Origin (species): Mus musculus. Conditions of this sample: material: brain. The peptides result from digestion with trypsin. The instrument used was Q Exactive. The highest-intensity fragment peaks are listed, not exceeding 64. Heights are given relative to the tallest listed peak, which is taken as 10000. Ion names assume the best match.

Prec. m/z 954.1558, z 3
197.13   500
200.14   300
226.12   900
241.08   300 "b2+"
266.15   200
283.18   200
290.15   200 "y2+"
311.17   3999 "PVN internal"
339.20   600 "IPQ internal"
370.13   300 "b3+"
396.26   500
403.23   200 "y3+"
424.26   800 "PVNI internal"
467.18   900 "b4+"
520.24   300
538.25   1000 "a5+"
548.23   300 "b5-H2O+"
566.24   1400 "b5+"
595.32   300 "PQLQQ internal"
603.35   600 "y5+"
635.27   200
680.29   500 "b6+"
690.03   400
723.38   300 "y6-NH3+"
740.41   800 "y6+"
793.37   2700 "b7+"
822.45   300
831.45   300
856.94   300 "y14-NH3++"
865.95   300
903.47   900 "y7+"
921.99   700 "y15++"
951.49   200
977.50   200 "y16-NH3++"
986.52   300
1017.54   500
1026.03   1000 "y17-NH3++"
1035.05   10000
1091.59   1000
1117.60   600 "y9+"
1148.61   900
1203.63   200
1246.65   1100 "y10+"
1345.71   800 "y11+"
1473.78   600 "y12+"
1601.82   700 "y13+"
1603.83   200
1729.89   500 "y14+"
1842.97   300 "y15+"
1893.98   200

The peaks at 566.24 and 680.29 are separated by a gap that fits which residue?
Between the peaks lies a gap of 114.05, matching asparagine (N), for which the residue mass is 114.04.

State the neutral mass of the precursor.
(m/z − 1.00728) × 3 = 2859.446 Da.

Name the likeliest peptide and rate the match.
[Gln->pyro-Glu]-QEEPVNIPQLQQQVETLYHSLLDR
Posterior probability: 0.99
Could also be: -

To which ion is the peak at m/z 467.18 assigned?
That peak, m/z 467.18, is b4+: the first 4 residues (QEEP), charge 1+.

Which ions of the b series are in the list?
b2, b3, b4, b5, b6 and b7.